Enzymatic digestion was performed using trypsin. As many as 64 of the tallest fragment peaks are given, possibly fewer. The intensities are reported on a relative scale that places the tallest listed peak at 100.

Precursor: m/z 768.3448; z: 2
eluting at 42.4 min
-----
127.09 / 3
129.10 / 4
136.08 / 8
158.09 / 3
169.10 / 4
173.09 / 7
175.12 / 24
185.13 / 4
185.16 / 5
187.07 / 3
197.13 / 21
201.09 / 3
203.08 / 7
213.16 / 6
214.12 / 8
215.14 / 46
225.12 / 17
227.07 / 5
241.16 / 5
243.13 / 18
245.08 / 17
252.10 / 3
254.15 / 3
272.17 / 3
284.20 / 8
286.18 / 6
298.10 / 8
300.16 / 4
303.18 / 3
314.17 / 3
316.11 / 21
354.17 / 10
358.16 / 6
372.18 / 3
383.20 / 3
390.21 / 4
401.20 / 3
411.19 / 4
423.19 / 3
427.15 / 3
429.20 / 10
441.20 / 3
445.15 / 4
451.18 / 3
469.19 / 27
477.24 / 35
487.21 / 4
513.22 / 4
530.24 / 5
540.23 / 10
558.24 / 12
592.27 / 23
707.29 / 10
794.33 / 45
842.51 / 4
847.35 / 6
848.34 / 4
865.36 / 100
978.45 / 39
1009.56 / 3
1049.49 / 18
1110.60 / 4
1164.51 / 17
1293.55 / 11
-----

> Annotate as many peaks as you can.
  158.09 y1-NH3
  175.12 y1
  185.13 int. AI
  187.07 int. DA
  215.14 a2
  225.12 b2-H2O
  227.07 int. ED-H2O
  243.13 b2
  245.08 int. ED
  298.10 int. EDA-H2O
  300.16 int. DAI
  303.18 y2
  316.11 int. EDA
  354.17 b3-H2O
  358.16 int. LED
  372.18 b3
  390.21 y3
  429.20 int. LEDA
  469.19 b4-H2O
  477.24 y4
  487.21 b4
  530.24 a5
  540.23 b5-H2O
  558.24 b5
  592.27 y5
  707.29 y6
  794.33 y7
  847.35 y8-H2O
  848.34 y8-NH3
  865.36 y8
  978.45 y9
  1049.49 y10
  1164.51 y11
  1293.55 y12

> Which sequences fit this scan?
ELEDAIASDDSSQR
Assignment confidence: firm, 99%
Runners-up: none close